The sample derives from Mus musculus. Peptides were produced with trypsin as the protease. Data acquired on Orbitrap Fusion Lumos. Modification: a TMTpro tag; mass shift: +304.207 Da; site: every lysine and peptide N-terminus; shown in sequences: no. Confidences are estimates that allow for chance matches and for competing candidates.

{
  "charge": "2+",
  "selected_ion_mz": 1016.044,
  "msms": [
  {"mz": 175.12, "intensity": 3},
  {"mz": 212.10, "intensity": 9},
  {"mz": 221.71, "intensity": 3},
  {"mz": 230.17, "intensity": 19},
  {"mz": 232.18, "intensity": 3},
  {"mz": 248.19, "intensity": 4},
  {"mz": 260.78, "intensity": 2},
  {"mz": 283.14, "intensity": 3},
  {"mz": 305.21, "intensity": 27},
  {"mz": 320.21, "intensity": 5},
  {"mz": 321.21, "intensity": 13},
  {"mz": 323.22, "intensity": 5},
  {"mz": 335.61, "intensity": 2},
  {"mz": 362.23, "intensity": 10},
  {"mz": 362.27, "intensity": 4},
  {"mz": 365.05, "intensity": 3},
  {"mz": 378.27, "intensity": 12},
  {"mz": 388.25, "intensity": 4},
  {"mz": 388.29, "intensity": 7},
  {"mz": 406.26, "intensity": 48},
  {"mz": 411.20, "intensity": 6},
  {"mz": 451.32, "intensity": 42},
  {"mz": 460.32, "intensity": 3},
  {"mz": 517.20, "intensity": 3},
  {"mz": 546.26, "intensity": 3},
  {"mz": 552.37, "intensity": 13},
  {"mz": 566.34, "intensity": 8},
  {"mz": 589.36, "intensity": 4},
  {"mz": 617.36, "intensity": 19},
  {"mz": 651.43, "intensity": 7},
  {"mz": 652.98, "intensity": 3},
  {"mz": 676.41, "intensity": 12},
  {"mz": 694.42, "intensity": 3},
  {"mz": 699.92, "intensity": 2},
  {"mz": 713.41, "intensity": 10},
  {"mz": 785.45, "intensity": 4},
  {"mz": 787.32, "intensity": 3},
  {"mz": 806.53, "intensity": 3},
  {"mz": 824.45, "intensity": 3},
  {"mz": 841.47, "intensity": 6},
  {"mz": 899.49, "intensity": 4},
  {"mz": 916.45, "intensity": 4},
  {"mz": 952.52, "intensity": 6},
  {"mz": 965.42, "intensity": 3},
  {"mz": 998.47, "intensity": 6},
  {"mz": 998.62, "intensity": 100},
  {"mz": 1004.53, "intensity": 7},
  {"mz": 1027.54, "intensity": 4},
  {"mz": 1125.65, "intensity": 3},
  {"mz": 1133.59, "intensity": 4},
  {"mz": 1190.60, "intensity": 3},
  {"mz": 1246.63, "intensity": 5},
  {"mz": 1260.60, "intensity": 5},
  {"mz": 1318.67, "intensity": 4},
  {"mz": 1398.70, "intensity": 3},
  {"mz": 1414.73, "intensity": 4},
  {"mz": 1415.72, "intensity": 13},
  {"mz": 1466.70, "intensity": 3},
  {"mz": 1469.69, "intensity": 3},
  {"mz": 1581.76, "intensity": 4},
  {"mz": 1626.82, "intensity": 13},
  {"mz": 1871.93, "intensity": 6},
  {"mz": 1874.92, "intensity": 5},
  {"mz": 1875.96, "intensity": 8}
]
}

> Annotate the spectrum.
451.32 -> y1, 566.34 -> y2, 713.41 -> y3, 841.47 -> y4, 1004.53 -> y5, 1246.63 -> y7, 1414.73 -> y9, 406.26 -> b1, 617.36 -> b3, 785.45 -> b5, 899.49 -> b6, 1027.54 -> b7, 1190.60 -> b8, 1318.67 -> b9, 824.45 -> y4-NH3, 378.27 -> a1, 589.36 -> a3, 283.14 -> internal-NPA, 411.20 -> internal-PANQ, 305.21 -> intact tag

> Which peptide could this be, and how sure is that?
TPNPANQYQFDK [99%]

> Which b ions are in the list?
b1, b3, b5, b6, b7, b8 and b9.

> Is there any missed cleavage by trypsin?
Missed cleavages: none.

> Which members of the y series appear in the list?
y1, y2, y3, y4, y5, y7 and y9.